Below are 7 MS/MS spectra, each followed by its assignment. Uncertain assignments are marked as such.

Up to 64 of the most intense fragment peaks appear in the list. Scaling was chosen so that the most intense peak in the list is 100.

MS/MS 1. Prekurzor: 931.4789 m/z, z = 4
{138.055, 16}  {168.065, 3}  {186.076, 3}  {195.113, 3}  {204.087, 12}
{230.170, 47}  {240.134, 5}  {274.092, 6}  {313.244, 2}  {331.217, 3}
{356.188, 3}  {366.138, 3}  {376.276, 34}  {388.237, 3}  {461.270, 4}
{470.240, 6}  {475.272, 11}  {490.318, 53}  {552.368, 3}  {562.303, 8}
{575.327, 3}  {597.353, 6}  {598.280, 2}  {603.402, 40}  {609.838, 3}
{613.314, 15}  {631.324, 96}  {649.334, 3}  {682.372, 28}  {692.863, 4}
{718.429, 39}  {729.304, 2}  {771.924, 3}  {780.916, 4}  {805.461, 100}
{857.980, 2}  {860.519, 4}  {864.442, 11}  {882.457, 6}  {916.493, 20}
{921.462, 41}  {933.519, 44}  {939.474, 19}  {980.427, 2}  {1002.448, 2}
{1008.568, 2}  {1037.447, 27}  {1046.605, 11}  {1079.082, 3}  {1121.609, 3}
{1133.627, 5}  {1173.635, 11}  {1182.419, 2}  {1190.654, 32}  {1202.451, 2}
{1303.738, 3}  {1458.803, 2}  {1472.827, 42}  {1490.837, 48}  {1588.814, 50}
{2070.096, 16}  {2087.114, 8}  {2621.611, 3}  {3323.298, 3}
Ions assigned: 376.276: y1 +K(+229.16) | 490.318: y2 +N | 603.402: y3 +L | 718.429: y4 +D | 805.461: y5 +S | 933.519: y6 +Q | 1046.605: y7 +L | 1133.627: y8 +S | 1190.654: y9 +G | 1303.738: y10 +L | 331.217: b1 +(+229.16)-T | 388.237: b2 +G | 475.272: b3 +S | 562.303: b4 +S | 729.304: b5 +S(+79.97) | 980.427: b8 +PPG | 1037.447: b9 +G | 1588.814: b12 +PPK(+229.16) | 916.493: y6-NH3 | 1173.635: y9-NH3 | 631.324: b5-H3PO4 | 882.457: b8-H3PO4 | 939.474: b9-H3PO4 | 1490.837: b12-H3PO4 | 195.113: internal PP | 552.368: internal PPK(+229.16) | 598.280: internal PGSQLD | 230.170: whole tag
First choice: (+229.16)-TGSSS(+79.97)PPGGPPK(+229.16)PGSQLDSM(+15.99)LGSLQSDLNK(+229.16)
Match confidence: 0.98
Monoisotopic mass: 3721.8843 Da; Mass error: +0.6 ppm; Order not fixed by the main ion series: P6-G8, P10-K12, P13-M20

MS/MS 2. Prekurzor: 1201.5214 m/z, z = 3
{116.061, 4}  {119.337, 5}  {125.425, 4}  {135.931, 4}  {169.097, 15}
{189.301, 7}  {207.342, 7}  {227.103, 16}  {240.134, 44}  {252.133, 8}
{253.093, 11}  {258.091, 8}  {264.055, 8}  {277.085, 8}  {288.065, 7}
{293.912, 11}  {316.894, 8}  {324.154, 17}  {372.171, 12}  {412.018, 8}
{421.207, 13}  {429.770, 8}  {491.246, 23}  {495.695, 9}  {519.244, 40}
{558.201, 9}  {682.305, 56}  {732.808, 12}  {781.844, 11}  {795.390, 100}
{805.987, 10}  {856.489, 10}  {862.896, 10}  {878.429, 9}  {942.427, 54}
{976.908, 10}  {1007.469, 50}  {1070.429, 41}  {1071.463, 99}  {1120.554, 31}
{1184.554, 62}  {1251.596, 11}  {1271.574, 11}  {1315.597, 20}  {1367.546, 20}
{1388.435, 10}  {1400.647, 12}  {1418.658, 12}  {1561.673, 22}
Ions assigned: 1070.429: y9 | 1367.546: y12 +PEA | 732.808: y13 2+ +P | 1561.673: y14 +P | 519.244: b2 +(+229.16)-C(+57.02)E | 682.305: b3 +Y | 795.390: b4 +L | 942.427: b5 +M(+15.99) | 1071.463: b6 +E | 1184.554: b7 +L | 1315.597: b8 +M | 878.429: b5-CH4SO | 1007.469: b6-CH4SO | 1120.554: b7-CH4SO | 1251.596: b8-CH4SO | 491.246: a2 | 169.097: internal PA | 227.103: internal PE | 240.134: internal PAA | 253.093: internal DH | 258.091: internal C(+57.02)P | 277.085: internal M(+15.99)E | 324.154: internal PEP | 421.207: internal PEPP | 558.201: internal PTEDD
First choice: (+229.16)-C(+57.02)EYLM(+15.99)ELMTPAAC(+57.02)PEPPPEAPTEDDHDEL
Match confidence: 0.90
Monoisotopic mass: 3601.5448 Da; Mass error: -0.7 ppm; Order not fixed by the main ion series: C1-E2, T9-E15, P18-A20, P21-L29

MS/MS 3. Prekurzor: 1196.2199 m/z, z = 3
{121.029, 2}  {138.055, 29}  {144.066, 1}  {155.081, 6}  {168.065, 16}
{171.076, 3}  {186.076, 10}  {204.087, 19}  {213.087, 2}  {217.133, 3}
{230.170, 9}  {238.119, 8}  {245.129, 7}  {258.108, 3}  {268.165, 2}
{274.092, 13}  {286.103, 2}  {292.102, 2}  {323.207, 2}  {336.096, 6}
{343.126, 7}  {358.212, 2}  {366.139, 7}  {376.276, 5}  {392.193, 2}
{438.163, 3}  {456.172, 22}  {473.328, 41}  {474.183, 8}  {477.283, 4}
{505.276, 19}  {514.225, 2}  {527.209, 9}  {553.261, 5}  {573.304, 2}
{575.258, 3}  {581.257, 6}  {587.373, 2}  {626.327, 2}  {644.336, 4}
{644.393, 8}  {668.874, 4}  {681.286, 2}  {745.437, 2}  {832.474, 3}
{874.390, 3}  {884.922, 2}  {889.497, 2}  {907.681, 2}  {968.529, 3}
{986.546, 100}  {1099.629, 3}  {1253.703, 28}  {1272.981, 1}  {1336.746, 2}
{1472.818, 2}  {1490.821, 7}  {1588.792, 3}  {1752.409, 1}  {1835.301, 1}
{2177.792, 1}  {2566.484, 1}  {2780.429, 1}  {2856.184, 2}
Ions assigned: 376.276: y1 +K(+229.16) | 473.328: y2 +P | 587.373: y3 +N | 644.393: y4 +G | 745.437: y5 +T | 832.474: y6 +S | 889.497: y7 +G | 986.546: y8 +P | 1099.629: y9 +L | 1253.703: y11 +PG | 1588.792: y14 +PGT(+79.97) | 171.076: b2 +(+42.01)-AG | 258.108: b3 +S | 474.183: b5 +DT | 968.529: y8-H2O | 1336.746: y12-H3PO4 | 668.874: y12-H3PO4 2+ | 1490.821: y14-H3PO4 | 456.172: b5-H2O | 527.209: b6-H2O | 155.081: internal GP | 213.087: internal DP | 217.133: internal PF-CO | 245.129: internal PF | 268.165: internal PGL | 336.096: internal PGT(+79.97) | 358.212: internal PFL | 514.225: internal PGSTGN | 573.304: internal PFLSQ | 581.257: internal PDDGPV | 644.336: internal PFLSQA | 230.170: whole tag
First choice: (+42.01)-AGSDTAPFLSQADDPDDGPVPGT(+79.97)PGLPGSTGNPK(+229.16)
Match confidence: 0.90
Monoisotopic mass: 3585.6351 Da; Mass error: +0.8 ppm; Order not fixed by the main ion series: A1-G2, D4-T5, A6-V20, P21-T23, P24-G25

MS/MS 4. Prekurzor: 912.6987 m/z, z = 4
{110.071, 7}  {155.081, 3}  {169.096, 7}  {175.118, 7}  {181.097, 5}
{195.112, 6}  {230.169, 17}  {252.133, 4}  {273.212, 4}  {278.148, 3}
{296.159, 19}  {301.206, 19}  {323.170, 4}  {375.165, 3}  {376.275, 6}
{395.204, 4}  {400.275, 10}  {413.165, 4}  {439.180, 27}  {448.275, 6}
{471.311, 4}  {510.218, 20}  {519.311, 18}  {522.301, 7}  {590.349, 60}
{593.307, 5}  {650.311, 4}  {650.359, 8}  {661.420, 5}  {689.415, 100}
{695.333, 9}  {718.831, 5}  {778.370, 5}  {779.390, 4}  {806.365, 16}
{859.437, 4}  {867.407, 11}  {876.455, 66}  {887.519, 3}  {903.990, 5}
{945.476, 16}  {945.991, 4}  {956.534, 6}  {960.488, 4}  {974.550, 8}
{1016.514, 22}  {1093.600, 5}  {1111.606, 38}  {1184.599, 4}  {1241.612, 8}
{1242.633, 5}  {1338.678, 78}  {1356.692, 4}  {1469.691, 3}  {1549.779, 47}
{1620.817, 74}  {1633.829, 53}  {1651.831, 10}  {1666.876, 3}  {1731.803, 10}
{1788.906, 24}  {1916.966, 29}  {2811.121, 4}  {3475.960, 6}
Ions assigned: 175.118: y1 +R | 522.301: y4 +LSF | 650.359: y5 +Q | 876.455: y7 +PE | 718.831: y13 2+ | 1731.803: y16 +PPT | 301.206: b1 +(+229.16)-A | 448.275: b2 +F | 519.311: b3 +A | 590.349: b4 +A | 689.415: b5 +V | 887.519: b7 +PT | 974.550: b8 +S | 1111.606: b9 +H | 1549.779: b13 | 1620.817: b14 +A | 859.437: b15 2+ +P | 1788.906: b16 +A | 1916.966: b17 +Q | 945.476: y8-H3PO4 | 1016.514: y9-H3PO4 | 1184.599: y11-H3PO4 | 1241.612: y12-H3PO4 | 1338.678: y13-H3PO4 | 1633.829: y16-H3PO4 | 956.534: b8-H2O | 1093.600: b9-H2O | 273.212: a1 | 661.420: a5 | 155.081: internal PG | 169.096: internal AP | 195.112: internal PP | 252.133: internal PGP | 278.148: internal PPT-H2O | 296.159: internal PPT | 323.170: internal QPP | 413.165: internal PEDA | 439.180: internal PPED | 510.218: internal PPEDA | 110.071: immonium H | 230.169: whole tag
First choice: (+229.16)-AFAAVPTSHPPEDAPAQPPTPGPAAS(+79.97)PEQLSFR
Match confidence: 0.99
Monoisotopic mass: 3646.7660 Da; Mass error: -0.1 ppm; Order not fixed by the main ion series: P6-T7, P10-D13, P18-T20, P21-S26, P27-E28, L30-F32

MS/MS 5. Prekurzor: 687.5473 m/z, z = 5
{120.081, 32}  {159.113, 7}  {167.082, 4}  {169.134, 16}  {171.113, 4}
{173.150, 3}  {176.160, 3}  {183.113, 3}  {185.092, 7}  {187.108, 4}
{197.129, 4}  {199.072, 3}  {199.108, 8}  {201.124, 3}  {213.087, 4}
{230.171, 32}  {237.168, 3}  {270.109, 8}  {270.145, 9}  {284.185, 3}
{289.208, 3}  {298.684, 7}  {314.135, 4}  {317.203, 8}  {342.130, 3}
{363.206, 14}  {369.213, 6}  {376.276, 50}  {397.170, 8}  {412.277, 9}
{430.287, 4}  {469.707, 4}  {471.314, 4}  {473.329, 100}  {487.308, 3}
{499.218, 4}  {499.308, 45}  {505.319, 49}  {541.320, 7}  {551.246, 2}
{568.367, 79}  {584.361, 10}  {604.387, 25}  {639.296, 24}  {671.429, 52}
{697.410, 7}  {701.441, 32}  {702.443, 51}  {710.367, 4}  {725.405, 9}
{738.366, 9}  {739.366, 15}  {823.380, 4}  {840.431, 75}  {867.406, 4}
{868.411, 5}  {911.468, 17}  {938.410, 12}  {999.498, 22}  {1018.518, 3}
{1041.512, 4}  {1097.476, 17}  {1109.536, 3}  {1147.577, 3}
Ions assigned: 376.276: y1 +K(+229.16) | 473.329: y2 +P | 237.168: y2 2+ | 671.429: y4 +PT | 317.203: b1 +(+229.16)-S | 430.287: b2 +L | 823.380: b5 +S(+79.97)PE | 938.410: b6 +D | 412.277: b2-H2O | 499.308: b3-H3PO4 | 725.405: b5-H3PO4 | 840.431: b6-H3PO4 | 911.468: b7-H3PO4 | 289.208: a1 | 314.135: internal PDT | 342.130: internal PED | 397.170: internal PSPD | 499.218: internal PDTAN | 230.171: whole tag
First choice: (+229.16)-SLS(+79.97)PEDAESLSVLSVPSPDTANQEPTPK(+229.16)
Match confidence: 0.90
Monoisotopic mass: 3432.6955 Da; Mass error: +1.3 ppm; Order not fixed by the main ion series: S3-E5, A7-E24, P25-T26

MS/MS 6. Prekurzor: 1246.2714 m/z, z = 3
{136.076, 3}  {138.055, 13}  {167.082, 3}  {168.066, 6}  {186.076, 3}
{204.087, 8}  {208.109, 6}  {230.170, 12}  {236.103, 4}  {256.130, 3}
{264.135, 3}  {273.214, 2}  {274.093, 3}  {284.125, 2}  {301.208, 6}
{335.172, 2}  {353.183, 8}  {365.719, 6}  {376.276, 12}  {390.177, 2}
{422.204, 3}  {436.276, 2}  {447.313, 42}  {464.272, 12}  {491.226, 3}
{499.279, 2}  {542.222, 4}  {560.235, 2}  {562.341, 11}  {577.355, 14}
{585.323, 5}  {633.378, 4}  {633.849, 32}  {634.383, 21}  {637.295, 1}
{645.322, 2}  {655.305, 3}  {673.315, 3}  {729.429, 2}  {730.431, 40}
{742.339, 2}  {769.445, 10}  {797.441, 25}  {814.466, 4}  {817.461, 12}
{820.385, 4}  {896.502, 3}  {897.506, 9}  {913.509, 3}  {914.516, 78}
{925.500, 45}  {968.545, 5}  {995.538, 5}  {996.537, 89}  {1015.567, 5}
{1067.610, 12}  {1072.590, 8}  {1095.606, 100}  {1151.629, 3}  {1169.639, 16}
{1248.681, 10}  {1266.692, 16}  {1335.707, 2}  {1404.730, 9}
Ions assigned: 376.276: y1 +K(+229.16) | 447.313: y2 +A | 562.341: y3 +D | 633.378: y4 +A | 730.431: y5 +P | 365.719: y5 2+ | 817.461: y6 +S | 914.516: y7 +P | 1015.567: y8 +T | 1072.590: y9 +G | 1169.639: y10 +P | 585.323: y10 2+ | 1266.692: y11 +P | 633.849: y11 2+ | 301.208: b1 +(+229.16)-A | 464.272: b2 +Y | 577.355: b3 +L | 634.383: b4 +G | 797.441: b5 +Y | 925.500: b6 +Q | 996.537: b7 +A | 1095.606: b8 +V | 896.502: y7-H2O | 499.279: y8-H2O 2+ | 1151.629: y10-H2O | 1248.681: y11-H2O | 1335.707: y12-H3PO4 | 273.214: a1 | 436.276: a2 | 769.445: a5 | 897.506: a6 | 968.545: a7 | 1067.610: a8 | 256.130: internal PGT | 284.125: internal PAD | 353.183: internal PPGT | 136.076: immonium Y | 230.170: whole tag
First choice: (+229.16)-AYLGYQAVPSGSSGSLSTSSSSS(+79.97)PPGTPSPADAK(+229.16)
Match confidence: 0.50
Other contenders: (+229.16)-AYLGYQAVPSGSSGSLSTSSSS(+79.97)SPPGTPSPADAK(+229.16) (confidence 0.05); (+229.16)-AYLGYQAVPSGSSGSLSTSS(+79.97)SSSPPGTPSPADAK(+229.16) (confidence 0.05); (+229.16)-AYLGYQAVPSGSSGSLSTSSS(+79.97)SSPPGTPSPADAK(+229.16) (confidence 0.05)

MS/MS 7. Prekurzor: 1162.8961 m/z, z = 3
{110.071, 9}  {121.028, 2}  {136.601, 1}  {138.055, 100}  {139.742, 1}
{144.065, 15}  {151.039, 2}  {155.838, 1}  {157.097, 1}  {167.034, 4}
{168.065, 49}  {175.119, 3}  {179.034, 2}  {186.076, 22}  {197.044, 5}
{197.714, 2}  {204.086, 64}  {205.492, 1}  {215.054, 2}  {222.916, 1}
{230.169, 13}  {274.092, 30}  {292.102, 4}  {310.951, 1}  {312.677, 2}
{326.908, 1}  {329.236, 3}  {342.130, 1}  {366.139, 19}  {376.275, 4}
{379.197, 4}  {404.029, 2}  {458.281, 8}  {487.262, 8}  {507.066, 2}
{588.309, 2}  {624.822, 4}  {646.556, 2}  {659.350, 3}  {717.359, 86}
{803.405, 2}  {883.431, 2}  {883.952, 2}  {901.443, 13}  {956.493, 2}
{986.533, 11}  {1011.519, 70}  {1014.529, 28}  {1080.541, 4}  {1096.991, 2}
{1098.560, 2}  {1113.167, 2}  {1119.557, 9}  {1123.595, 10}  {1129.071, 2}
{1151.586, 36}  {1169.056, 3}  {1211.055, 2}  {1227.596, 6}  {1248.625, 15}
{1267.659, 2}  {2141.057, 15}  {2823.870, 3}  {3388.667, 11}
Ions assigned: 175.119: y1 +R | 487.262: y4 +PSQ | 588.309: y5 +T | 659.350: y6 +A | 1011.519: y10 | 1098.560: y11 +S | 329.236: b1 +(+229.16)-V | 458.281: b2 +E | 717.359: b5 +SGD | 901.443: b7 +PS | 1014.529: b8 +L | 1151.586: b9 +H | 624.822: b10 2+ +P | 1080.541: y11-H2O | 2141.057: y23-H3PO4 | 1119.557: y24-H3PO4 2+ | 883.431: b7-H2O | 883.952: b16-H3PO4 2+ | 986.533: a8 | 1123.595: a9 | 110.071: immonium H | 230.169: whole tag
First choice: (+229.16)-VESGDPSLHPPPS(+79.97)PGTPSATPASPPASATPSQR
Match confidence: 0.40
Other contenders: (+229.16)-VESGDPSLHPPPSPGT(+79.97)PSATPASPPASATPSQR (confidence 0.30); (+229.16)-VESGDPSLHPPPSPGTPSAT(+79.97)PASPPASATPSQR (confidence 0.10)

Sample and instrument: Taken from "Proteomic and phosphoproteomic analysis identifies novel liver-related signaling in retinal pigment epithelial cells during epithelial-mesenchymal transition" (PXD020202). Taxon: Homo sapiens. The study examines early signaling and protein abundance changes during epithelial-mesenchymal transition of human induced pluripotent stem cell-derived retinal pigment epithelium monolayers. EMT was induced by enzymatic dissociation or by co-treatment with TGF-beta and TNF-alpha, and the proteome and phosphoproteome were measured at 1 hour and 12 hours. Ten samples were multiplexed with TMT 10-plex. Urea lysis, reduction/alkylation, trypsin digestion, TMT 10-plex labelling, high-pH reversed-phase fractionation (24 global, 12 Fe3+-IMAC phospho fractions), nano C18 LC on Q Exactive, data-dependent HCD top 12. Cleaved with trypsin. Instrument = Q Exactive. Fragment peaks have been charge-reduced to 1+ wherever their charge could be determined.